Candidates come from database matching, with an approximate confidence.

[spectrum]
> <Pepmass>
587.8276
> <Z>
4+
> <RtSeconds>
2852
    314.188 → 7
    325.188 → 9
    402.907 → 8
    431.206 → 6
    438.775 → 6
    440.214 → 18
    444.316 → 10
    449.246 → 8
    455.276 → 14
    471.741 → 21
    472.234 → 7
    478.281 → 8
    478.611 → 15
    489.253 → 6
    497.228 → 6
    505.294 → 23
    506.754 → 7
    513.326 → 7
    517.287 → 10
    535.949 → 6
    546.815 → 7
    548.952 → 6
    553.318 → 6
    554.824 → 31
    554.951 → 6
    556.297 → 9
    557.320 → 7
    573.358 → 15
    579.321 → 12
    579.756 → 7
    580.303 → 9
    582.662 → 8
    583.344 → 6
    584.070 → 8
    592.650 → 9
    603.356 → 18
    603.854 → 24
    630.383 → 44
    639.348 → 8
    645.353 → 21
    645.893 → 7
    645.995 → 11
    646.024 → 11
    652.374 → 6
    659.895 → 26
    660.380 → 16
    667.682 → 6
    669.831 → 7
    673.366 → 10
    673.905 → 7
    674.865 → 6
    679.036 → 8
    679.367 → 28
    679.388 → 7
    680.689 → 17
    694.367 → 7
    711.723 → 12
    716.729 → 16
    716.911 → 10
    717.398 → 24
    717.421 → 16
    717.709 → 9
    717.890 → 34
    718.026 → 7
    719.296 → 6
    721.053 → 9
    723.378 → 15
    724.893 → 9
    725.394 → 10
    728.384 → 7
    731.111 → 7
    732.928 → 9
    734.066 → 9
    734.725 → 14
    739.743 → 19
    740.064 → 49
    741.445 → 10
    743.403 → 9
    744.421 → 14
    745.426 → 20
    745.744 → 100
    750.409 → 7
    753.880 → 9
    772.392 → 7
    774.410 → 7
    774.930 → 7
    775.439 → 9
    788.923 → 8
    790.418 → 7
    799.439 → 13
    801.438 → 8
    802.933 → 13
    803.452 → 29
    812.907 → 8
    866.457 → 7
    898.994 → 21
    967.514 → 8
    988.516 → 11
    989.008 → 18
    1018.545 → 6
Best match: ISLTHSLTRVPINDGNGEAILK 99%
Modifications: none | Elemental formula: C102H174N30O33 | Calculated mass: 2347.2860 Da | Precursor error: -2.0 ppm | Cleavages seen: 18 of 21 | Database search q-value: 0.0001 | Organism: Bos taurus | Neutral mass: 2347.281 Da
Fragment ions: 325.188 [int(PIN)] | 440.214 [int(PIND)] | 444.316 [y4] | 478.281 [b13(3+)] | 505.294 [b9(2+)] | 506.754 [y10-H2O(2+)] | 554.824 [b10(2+)] | 573.358 [y5] | 592.650 [b17(3+)] | 603.356 [b11(2+)] | 603.854 [b11(2+)+i] | 630.383 [y6] | 639.348 [b6] | 645.353 [y18(3+)] | 659.895 [b12(2+)] | 679.036 [y19(3+)] | 716.729 [y20(3+)] | 716.911 [b13(2+)] | 734.725 [b21(3+)] | 744.421 [y7] | 745.744 [y21(3+)] | 790.418 [y15-NH3(2+)] | 801.438 [y8] | 802.933 [b15(2+)] | 898.994 [y17(2+)] | 967.514 [y18(2+)] | 988.516 [b19(2+)] | 989.008 [b19(2+)+i]

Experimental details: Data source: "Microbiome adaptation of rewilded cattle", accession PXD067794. Origin (species): Bos taurus. Experimental condition: material: feces; setting: rewilded free-ranging herd, forest and coastal foraging; extract: microbial cell protein, in-gel tryptic digest. Protease used: trypsin. The mass spectrometer was timsTOF Pro.